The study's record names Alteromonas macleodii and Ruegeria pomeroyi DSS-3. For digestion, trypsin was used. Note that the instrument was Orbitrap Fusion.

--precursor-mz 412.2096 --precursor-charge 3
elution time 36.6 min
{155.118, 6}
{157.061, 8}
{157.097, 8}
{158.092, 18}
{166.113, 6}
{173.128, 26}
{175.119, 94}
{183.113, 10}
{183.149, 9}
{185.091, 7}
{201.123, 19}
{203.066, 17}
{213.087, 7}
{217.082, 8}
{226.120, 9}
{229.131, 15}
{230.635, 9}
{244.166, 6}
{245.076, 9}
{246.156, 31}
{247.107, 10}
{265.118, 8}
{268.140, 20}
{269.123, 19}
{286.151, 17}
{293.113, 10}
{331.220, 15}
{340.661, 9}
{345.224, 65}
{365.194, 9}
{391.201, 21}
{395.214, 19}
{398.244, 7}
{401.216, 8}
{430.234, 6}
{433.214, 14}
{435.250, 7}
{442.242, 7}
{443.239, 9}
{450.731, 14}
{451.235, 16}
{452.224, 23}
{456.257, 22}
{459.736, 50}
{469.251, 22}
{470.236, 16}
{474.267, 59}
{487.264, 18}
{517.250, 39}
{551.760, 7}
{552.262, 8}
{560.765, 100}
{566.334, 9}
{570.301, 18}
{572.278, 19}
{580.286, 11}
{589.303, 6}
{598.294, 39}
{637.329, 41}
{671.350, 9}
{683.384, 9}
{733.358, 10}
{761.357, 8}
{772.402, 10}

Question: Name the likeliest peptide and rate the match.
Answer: ERPSQYEVAR
Confidence in the match: 0.99

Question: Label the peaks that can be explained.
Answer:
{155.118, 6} n/a
{157.061, 8} n/a
{157.097, 8} int(PS-28)
{158.092, 18} y1-17
{166.113, 6} n/a
{173.128, 26} n/a
{175.119, 94} y1
{183.113, 10} n/a
{183.149, 9} n/a
{185.091, 7} int(PS)
{201.123, 19} n/a
{203.066, 17} n/a
{213.087, 7} n/a
{217.082, 8} n/a
{226.120, 9} n/a
{229.131, 15} y2-17
{230.635, 9} n/a
{244.166, 6} n/a
{245.076, 9} n/a
{246.156, 31} y2
{247.107, 10} n/a
{265.118, 8} int(YE-28)
{268.140, 20} b2-18
{269.123, 19} b2-17
{286.151, 17} b2
{293.113, 10} int(YE)
{331.220, 15} n/a
{340.661, 9} n/a
{345.224, 65} y3
{365.194, 9} b3-18
{391.201, 21} n/a
{395.214, 19} n/a
{398.244, 7} n/a
{401.216, 8} n/a
{430.234, 6} n/a
{433.214, 14} n/a
{435.250, 7} n/a
{442.242, 7} a4
{443.239, 9} n/a
{450.731, 14} n/a
{451.235, 16} n/a
{452.224, 23} b4-18
{456.257, 22} y4-18
{459.736, 50} n/a
{469.251, 22} int(RPSQ)
{470.236, 16} b4
{474.267, 59} y4
{487.264, 18} n/a
{517.250, 39} n/a
{551.760, 7} n/a
{552.262, 8} n/a
{560.765, 100} n/a
{566.334, 9} n/a
{570.301, 18} a5
{572.278, 19} n/a
{580.286, 11} b5-18
{589.303, 6} n/a
{598.294, 39} b5
{637.329, 41} y5
{671.350, 9} n/a
{683.384, 9} n/a
{733.358, 10} a6
{761.357, 8} b6
{772.402, 10} n/a

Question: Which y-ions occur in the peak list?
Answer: y1, y2, y3, y4 and y5.